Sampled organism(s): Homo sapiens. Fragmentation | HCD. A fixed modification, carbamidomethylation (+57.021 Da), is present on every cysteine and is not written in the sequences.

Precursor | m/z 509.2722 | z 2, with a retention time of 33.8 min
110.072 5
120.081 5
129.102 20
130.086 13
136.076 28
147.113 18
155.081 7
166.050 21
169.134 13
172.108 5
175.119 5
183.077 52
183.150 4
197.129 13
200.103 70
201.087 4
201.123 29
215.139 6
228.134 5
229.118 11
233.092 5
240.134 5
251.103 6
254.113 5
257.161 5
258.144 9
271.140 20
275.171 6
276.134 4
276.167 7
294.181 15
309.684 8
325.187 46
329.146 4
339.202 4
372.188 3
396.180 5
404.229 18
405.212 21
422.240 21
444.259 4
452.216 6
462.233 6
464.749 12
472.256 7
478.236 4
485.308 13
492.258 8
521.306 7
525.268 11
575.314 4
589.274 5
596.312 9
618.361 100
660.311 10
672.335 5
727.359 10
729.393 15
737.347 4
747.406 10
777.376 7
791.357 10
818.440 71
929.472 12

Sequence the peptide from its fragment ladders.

A precursor at m/z 509.2722 with charge 2+ means a neutral mass of 1016.530 Da.

Reading from the C-terminal end, the y series starts at water plus a proton (19.018):
y1 147.113: +128.095 = K
y2 294.181: +147.068 = F
y3 422.240: +128.059 = Q
y4 521.306: +99.066 = V
y5 618.361: +97.055 = P
y6 747.406: +129.045 = E
y7 818.440: +71.034 = A
Last y -> MH+ (whole peptide): 199.10 = a gap consistent with A + Q

b series, read from the N-terminus, starting from a proton (1.007):
b2 200.103: +199.096 = a gap consistent with A + Q
b3 271.140: +71.037 = A

Putting the steps together: <gap 199.096>AEPVQFK. This is not a full sequence.

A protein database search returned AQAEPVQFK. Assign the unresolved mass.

199.096: AQ, 199.096 by calculation
Its calculated mass is 1016.529 Da, and the precursor gives 1016.530.

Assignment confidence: 99%
Annotation:
147.11: y1+
294.18: y2+
422.24: y3+
521.31: y4+
618.36: y5+
309.68: y5++
747.41: y6+
818.44: y7+
200.10: b2+
271.14: b3+
129.10: y1-H2O+
130.09: y1-NH3+
404.23: y3-H2O+
405.21: y3-NH3+
729.39: y6-H2O+
929.47: y8-NH3+
464.75: y8-H2O++
183.08: b2-NH3+
254.11: b3-NH3+
172.11: a2+
169.13: int(PV-CO)
197.13: int(PV)
201.09: int(AE)
228.13: int(VQ)
276.13: int(QF)
325.19: int(PVQ)
329.15: int(QAE)
472.26: int(PVQF)
120.08: imm(F)